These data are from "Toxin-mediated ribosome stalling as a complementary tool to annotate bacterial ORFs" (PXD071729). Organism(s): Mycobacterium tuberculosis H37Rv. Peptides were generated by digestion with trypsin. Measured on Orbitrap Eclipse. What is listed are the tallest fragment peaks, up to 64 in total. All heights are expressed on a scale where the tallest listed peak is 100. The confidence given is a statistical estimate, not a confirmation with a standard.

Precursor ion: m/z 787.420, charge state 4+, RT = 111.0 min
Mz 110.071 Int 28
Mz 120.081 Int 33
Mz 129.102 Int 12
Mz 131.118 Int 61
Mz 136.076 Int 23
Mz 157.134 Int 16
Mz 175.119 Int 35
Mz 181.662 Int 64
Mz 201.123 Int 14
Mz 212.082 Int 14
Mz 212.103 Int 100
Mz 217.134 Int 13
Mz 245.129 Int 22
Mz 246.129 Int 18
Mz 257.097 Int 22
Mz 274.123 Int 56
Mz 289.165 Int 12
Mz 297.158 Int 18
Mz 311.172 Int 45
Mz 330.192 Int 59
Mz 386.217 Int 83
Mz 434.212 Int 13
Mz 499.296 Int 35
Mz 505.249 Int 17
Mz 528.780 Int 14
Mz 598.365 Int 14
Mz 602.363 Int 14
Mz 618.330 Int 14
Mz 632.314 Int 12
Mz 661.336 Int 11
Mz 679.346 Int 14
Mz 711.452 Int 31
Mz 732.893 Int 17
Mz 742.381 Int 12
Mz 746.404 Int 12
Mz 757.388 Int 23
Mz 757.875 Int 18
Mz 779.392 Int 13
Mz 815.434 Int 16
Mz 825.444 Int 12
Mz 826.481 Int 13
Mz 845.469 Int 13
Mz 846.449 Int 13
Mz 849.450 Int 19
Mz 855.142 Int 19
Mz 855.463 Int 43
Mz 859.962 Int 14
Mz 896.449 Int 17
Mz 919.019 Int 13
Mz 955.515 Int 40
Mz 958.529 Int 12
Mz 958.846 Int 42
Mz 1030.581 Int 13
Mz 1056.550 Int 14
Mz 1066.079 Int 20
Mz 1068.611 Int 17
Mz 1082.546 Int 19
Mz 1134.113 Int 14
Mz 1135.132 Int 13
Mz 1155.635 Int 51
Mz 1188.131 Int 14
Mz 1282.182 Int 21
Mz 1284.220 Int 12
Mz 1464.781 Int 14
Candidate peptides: {"LC(cam)PNVPAQHAIQVALGGHQSIEDLVLPGGR": 0.90}
Elemental formula: C137H224N42O41S
Monoisotopic mass: 3145.6455 Da
Explained intensity: 47%
Stretches of unproven order: L1-C2, P3-V5, P6-Q8, H9-V13, A14-Q19
Annotation:
- y1 +R, 175.119
- y3 +GG, 289.165
- y4 +P, 386.217
- y5 +L, 499.296
- y6 +V, 598.365
- y7 +L, 711.452
- y8 +D, 826.481
- y9 +E, 955.515
- y10 +I, 1068.611
- y11 +S, 1155.635
- y17^2, 859.962
- y22^2, 1134.113
- y25^2 +PAQ, 1282.182
- y25^3, 855.142
- y28^3 +PNV, 958.529
- b2 +LC(cam), 274.123
- y16-H2O^2, 815.434
- a2, 246.129
- internal-PGG, 212.103
- internal-PAQ, 297.158
- internal-PNV, 311.172
- internal-PAQH, 434.212
- internal-PAQHA, 505.249
- Imm-H, 110.071